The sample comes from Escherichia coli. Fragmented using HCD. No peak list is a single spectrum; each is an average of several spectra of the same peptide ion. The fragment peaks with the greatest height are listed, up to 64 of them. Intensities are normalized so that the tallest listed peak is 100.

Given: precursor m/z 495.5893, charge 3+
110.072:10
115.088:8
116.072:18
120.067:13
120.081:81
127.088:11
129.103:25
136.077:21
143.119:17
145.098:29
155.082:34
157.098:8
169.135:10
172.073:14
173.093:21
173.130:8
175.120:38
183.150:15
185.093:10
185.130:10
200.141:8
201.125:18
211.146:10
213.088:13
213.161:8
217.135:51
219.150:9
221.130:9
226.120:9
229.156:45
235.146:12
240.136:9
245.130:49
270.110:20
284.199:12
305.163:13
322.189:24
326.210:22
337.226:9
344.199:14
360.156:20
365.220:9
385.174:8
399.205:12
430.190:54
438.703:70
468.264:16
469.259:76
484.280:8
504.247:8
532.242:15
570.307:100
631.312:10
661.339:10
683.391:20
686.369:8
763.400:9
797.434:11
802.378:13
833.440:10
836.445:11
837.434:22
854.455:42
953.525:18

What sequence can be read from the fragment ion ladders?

At charge 3+, a precursor m/z of 495.5893 gives a neutral mass of 1483.746 Da.

In the y series, reading runs from the C-terminus and begins at water plus a proton (19.018):
y1 175.120: +156.102 = R
y2 322.189: +147.069 = F
y3 469.259: +147.070 = F
y4 570.307: +101.048 = T
y5 683.391: +113.084 = L/I
y6 797.434: +114.043 = N
y7 854.455: +57.021 = G
y8 953.525: +99.070 = V
Last y ion to MH+: 531.23 = a gap that this step does not resolve

The b-ion series, read from the N-terminus, with a start of 1.007 (one proton):
b2 173.093: +172.086 = a mass that would fit A + T
b4 385.174: +212.081 = a mass that would fit D + P
b5 532.242: +147.068 = F
b6 631.312: +99.070 = V
b8 802.378: +171.066 = a mass that would fit G + N

From these steps alone: <gap 172.086><gap 212.081>FVGNLTFFR. Mass does not tell L from I, so L stands for either.

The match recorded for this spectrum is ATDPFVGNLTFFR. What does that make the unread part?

Gap 172.086 -> AT (172.085)
Gap 212.081 -> DP (212.080)
The peptide's calculated mass is 1483.746 Da.

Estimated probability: 0.99
Peak identities: y1 175.120 | y2 322.189 | y3 469.259 | y4 570.307 | y5 683.391 | y6 797.434 | y7 854.455 | y8 953.525 | b2 173.093 | b4 385.174 | b5 532.242 | b6 631.312 | b8 802.378 | y2-17 305.163 | y7-18 836.445 | y7-17 837.434 | y8-18(2+) 468.264 | b2-18 155.082 | b3-18 270.110 | a2 145.098 | a5 504.247 | internal-VG-28 129.103 | internal-VG 157.098 | internal-GN 172.073 | internal-DP-28 185.093 | internal-DP 213.088 | internal-PF-28 217.135 | internal-PF 245.130 | internal-PFV 344.199 | internal-DPF 360.156 | immonium F 120.081